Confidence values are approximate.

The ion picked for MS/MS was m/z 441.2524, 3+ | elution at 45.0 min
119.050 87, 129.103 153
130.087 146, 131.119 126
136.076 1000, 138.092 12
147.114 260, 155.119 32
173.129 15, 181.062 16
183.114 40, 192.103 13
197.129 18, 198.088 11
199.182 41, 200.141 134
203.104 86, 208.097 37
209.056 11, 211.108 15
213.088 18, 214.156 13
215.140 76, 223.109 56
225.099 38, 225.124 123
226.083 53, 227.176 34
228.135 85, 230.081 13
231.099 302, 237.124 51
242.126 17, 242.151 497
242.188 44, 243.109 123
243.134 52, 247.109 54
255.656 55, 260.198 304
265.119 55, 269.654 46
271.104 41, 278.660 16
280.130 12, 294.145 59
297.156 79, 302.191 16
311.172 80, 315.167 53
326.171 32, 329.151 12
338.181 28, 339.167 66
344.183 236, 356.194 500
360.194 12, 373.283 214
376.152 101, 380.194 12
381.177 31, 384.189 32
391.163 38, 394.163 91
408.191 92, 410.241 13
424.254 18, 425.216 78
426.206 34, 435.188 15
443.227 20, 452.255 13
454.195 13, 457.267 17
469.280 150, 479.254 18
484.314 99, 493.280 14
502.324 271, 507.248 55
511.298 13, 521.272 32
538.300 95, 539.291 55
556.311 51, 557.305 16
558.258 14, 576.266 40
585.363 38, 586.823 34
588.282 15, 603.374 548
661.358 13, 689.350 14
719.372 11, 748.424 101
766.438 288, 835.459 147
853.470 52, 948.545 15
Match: LQNLSYTEILK (0.99)
PTMs: none
Calculated monoisotopic mass: 1320.7289 Da
Intensity explained: 82%
Backbone bonds with an ion: 9 of 10
Protein match: Engulfment and cell motility protein 1 (ELMO1, Q92556)
Location: 506-516
Taxon: Homo sapiens
Measured neutral mass: 1320.735 Da
Order not fixed by the main ion series: L1-Q2
Fragment annotation:
147.114: y(1)
260.198: y(2)
373.283: y(3)
502.324: y(4)
603.374: y(5)
302.191: y(5)++
766.438: y(6)
853.470: y(7)
242.151: b(2)
356.194: b(3)
469.280: b(4)
556.311: b(5)
719.372: b(6)
129.103: y(1)-H2O
130.087: y(1)-NH3
242.188: y(2)-H2O
484.314: y(4)-H2O
585.363: y(5)-H2O
748.424: y(6)-H2O
835.459: y(7)-H2O
948.545: y(8)-H2O
225.124: b(2)-NH3
338.181: b(3)-H2O
339.167: b(3)-NH3
452.255: b(4)-NH3
538.300: b(5)-H2O
539.291: b(5)-NH3
214.156: a(2)
199.182: internal IL-CO
200.141: internal NL-CO
203.104: internal TE-CO
213.088: internal TE-H2O
215.140: internal EI-CO
227.176: internal IL
228.135: internal NL
231.099: internal TE
237.124: internal YT-CO
243.109: internal QN
243.134: internal EI
247.109: internal YT-H2O
265.119: internal YT
297.156: internal NLS-H2O
315.167: internal NLS
326.171: internal TEI-H2O
344.183: internal TEI
376.152: internal YTE-H2O
394.163: internal YTE
443.227: internal QNLS
457.267: internal TEIL
507.248: internal YTEI
136.076: imm(Y)

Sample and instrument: Sample organism: Homo sapiens. Protease used: trypsin. Fragmentation = HCD.